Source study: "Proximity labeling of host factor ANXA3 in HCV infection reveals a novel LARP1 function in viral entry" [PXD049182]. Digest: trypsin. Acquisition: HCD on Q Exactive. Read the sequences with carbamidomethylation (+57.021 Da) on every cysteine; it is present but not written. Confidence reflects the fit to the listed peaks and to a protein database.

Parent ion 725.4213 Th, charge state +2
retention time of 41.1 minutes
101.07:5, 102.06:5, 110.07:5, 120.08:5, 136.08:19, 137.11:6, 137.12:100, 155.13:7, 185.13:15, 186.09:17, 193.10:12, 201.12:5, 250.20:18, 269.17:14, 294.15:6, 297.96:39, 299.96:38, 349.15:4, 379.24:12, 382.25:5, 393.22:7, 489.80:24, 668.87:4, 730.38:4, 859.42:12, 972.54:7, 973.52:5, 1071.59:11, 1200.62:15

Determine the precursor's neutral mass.
1448.828 Da, where the mass equals 2 times (m/z − 1.00728).

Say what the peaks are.
imm. E (102.06), imm. Y (136.08), y1-H2O+ (137.12), y1+ (155.13), b2+ (250.20), y3+ (269.17), int. YNA (349.15), b3+ (379.24), y4+ (382.25), y12++ (668.87), y10+ (1071.59), y11+ (1200.62)

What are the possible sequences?
LK(+8)EVLEYNAIGGK(+8) (99%)